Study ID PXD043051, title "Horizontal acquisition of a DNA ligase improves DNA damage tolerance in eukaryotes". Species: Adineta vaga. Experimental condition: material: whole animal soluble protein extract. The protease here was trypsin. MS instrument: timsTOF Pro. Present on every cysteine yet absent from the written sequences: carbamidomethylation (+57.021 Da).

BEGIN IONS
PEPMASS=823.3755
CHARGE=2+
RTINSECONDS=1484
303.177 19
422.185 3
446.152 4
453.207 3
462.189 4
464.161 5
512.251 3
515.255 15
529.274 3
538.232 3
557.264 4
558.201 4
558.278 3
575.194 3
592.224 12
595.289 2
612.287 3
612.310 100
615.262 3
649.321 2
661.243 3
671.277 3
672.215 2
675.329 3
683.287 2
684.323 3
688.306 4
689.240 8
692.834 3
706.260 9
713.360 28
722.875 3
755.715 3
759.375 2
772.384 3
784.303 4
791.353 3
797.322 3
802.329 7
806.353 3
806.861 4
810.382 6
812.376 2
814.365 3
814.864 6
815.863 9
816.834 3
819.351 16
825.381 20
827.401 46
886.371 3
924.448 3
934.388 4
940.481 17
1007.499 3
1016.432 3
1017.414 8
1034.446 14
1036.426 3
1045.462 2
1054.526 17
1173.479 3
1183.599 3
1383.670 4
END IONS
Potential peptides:
#1 MMSNQNINTPPDQR - 0.99
PTMs: none; Molecular formula: C65H108N22O24S2; Theoretical neutral mass: 1644.7348 Da; Explained intensity: 71%; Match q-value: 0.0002; Neutral mass: 1644.736 Da; Specificity: one end was not made by the enzyme
Ion assignments: 303.177 -> y2 | 446.152 -> b4-H2O | 464.161 -> b4 | 515.255 -> y4 | 575.194 -> b5-NH3 | 592.224 -> b5 | 595.289 -> y5-NH3 | 612.310 -> y5 | 689.240 -> b6-NH3 | 706.260 -> b6 | 713.360 -> y6 | 791.353 -> a7 | 802.329 -> b7-NH3 | 810.382 -> y7-NH3 | 814.365 -> p-H2O++ | 814.864 -> p-NH3++ | 819.351 -> b7 | 827.401 -> y7 | 940.481 -> y8 | 1016.432 -> b9-H2O | 1017.414 -> b9-NH3 | 1034.446 -> b9 | 1054.526 -> y9 | 1383.670 -> y12